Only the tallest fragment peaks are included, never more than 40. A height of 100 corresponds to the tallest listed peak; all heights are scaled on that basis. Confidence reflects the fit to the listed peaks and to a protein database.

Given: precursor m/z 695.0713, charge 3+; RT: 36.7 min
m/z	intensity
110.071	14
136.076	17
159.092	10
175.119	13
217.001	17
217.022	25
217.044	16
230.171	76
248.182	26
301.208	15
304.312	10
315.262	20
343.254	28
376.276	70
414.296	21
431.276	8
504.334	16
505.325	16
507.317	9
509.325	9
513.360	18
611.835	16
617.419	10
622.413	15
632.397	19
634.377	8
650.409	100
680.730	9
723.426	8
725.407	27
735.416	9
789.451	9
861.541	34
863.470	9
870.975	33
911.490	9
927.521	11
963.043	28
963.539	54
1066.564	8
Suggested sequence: [+229.1629]-IYQTTTERPFIQK[+229.1629] - confident, 99%
PTMs: a TMT 6/10/11-plex tag on the N-terminus and a TMT 6/10/11-plex tag on K13
Chemical formula: C90[13C]8H157N21[15N]2O26
Calculated monoisotopic mass: 2082.1879 Da
Precursor error: +2.0 ppm
Share of listed intensity explained: 42%
Bond coverage: 8 of 12
From protein: Autophagy protein 5 (Atg5, Q3MQ06)
Protein positions: 189-201
Species: Rattus norvegicus
Measured neutral mass: 2082.192 Da
Fragment ions: 376.276 is y1; 504.334 is y2; 617.419 is y3; 861.541 is y5; 431.276 is y5^2+; 509.325 is y6^2+; 789.451 is y11^2+; 870.975 is y12^2+; 343.254 is b1; 634.377 is b3; 1066.564 is b7; 611.835 is b8^2+; 315.262 is a1; 136.076 is immonium Y; 230.171 is whole tag

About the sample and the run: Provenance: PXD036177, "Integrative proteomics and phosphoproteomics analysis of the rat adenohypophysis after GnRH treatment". Organism(s): Rattus norvegicus. The proteins had been digested by trypsin. Measured on Q Exactive HF (HCD).